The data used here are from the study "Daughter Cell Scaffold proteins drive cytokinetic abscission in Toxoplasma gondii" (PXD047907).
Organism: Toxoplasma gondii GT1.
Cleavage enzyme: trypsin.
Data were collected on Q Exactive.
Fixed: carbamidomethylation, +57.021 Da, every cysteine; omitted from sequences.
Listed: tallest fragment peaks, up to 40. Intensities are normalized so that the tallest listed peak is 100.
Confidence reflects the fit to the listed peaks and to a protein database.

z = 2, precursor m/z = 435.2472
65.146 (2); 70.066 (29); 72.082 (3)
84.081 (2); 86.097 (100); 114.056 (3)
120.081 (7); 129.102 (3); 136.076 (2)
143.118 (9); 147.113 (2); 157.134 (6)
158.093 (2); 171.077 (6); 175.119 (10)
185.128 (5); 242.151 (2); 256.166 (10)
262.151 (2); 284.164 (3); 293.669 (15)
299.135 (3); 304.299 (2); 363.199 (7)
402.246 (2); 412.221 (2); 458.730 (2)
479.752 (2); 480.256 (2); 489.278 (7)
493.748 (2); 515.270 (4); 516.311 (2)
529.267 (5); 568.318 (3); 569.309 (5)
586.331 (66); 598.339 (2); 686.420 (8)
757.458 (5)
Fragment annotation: y1 (175.119); y3 (402.246); y4 (489.278); y5 (586.331); y5++ (293.669); b1 (114.056); b2 (171.077); b3 (284.164); y1-NH3 (158.093); y5-H2O (568.318); y5-NH3 (569.309); b4-H2O (363.199); a3 (256.166); int PSN (299.135); int LPSN (412.221); P immonium (70.066); L/I immonium (86.097)
ID: [Acetyl]-AGLPSNLR
Confidence: high
Modifications: acetylation on the N-terminus | Theoretical neutral mass: 868.4767 Da | Precursor error: +3.7 ppm | Matched intensity: 77% | Bond coverage: 6 of 7 | Species: Toxoplasma gondii | Measured neutral mass: 868.480 Da
Likely co-fragmented peptide: IAGLEVLR/2 at m/z 435.78, with b2 (185.128); b3 (242.151); y4 (516.311); y6 (686.420); y7 (757.458)